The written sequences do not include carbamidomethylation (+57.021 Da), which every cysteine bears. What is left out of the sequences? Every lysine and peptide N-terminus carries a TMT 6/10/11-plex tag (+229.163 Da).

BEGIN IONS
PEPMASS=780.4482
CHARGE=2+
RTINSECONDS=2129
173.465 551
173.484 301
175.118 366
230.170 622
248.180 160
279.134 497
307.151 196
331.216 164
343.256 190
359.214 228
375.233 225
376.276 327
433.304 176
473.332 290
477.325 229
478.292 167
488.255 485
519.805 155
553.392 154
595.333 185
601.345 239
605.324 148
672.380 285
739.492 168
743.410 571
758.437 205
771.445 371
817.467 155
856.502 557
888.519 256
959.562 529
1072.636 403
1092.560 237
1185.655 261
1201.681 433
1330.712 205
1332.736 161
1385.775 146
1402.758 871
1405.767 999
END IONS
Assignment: EEIAALVTELSR, probability 0.99
Molecular formula: C65[13C]4H119N16[15N]O23; Theoretical neutral mass: 1558.8769 Da; Intensity explained: 50%; Cleavages seen: 9 of 11; Protein match: Plastid lipid-associated protein/fibrillin conserved domain-containing protein (CHLRE_07g325736v5, A0A2K3DJF7); Location: 94-105; Taxon: Chlamydomonas reinhardtii; Measured neutral mass: 1558.882 Da
Annotated peaks:
m/z 230.170: cleaved tag
m/z 743.410: b5
m/z 856.502: b6
m/z 959.562: y9
m/z 488.255: b2
m/z 1201.681: y11
m/z 1072.636: y10
m/z 771.445: parent-H2O(2+)
m/z 175.118: y1
m/z 672.380: b4
m/z 1185.655: b9
m/z 888.519: y8
m/z 601.345: b3
m/z 359.214: b1
m/z 375.233: y3
m/z 331.216: a1
m/z 817.467: y7
m/z 605.324: y5
m/z 1385.775: b11

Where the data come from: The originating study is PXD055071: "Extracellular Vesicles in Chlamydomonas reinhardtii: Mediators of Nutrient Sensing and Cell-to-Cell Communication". In terms of species, the sample is from Chlamydomonas reinhardtii. Peptides were produced with trypsin as the protease. The measurements used Orbitrap Fusion as the mass spectrometer and HCD for fragmentation.